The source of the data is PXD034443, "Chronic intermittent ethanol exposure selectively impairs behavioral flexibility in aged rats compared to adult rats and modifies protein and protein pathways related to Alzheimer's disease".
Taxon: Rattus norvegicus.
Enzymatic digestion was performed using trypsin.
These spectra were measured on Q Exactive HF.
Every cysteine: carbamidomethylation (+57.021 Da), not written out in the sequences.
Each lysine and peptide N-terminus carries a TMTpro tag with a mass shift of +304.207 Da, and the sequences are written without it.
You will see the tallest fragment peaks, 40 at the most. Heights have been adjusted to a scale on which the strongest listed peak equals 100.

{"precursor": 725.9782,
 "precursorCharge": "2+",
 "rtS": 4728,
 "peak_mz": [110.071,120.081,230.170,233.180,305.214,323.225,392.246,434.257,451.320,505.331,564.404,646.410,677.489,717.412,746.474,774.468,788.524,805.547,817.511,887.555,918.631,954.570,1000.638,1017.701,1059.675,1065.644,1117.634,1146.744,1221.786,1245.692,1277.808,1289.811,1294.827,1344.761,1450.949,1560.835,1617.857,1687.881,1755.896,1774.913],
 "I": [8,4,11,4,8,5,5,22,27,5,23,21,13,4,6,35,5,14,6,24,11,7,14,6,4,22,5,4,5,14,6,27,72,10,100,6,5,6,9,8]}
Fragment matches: 451.320 -> y1 +K | 564.404 -> y2 +L | 677.489 -> y3 +I | 805.547 -> y4 +Q | 918.631 -> y5 +I | 1017.701 -> y6 +V | 434.257 -> b1 +E | 646.410 -> b3 +VI | 774.468 -> b4 +Q | 887.555 -> b5 +I | 1000.638 -> b6 +L | 788.524 -> y4-NH3 | 505.331 -> a2 | 746.474 -> a4 | 1450.949 -> parent | 305.214 -> whole tag
ID: EVIQILK, 0.80; or EVLQLLK, 0.05; or EVIQLIK, 0.05; or EVLQILK, 0.05
Measured neutral mass: 1449.942 Da